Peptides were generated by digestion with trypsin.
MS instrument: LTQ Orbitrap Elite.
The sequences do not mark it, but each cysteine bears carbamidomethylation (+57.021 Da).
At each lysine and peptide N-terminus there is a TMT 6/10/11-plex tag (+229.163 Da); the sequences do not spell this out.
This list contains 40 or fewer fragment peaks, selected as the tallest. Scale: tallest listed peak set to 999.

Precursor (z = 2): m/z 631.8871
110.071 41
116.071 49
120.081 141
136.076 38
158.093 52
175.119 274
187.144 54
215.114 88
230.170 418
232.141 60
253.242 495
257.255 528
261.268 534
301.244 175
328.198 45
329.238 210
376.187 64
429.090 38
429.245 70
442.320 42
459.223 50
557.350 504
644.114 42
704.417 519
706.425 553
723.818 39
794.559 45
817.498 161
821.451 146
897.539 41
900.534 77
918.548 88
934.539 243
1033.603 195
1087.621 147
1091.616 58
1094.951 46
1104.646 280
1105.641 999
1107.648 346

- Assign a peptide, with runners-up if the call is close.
  1. VIDFITLGR, 99%

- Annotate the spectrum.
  {"immonium F": 120.081, "y1-NH3": 158.093, "y1": 175.119, "y2-NH3": 215.114, "cleaved tag": 230.170, "y2": 232.141, "a1": 301.244, "y3-NH3": 328.198, "b1": 329.238, "int IDF": 376.187, "y4-NH3": 429.245, "b2": 442.320, "b3": 557.350, "b4": 704.417, "y6": 706.425, "b5": 817.498, "y7": 821.451, "b6-H2O": 900.534, "b6": 918.548, "y8": 934.539}

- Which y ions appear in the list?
  y1, y2, y6, y7 and y8.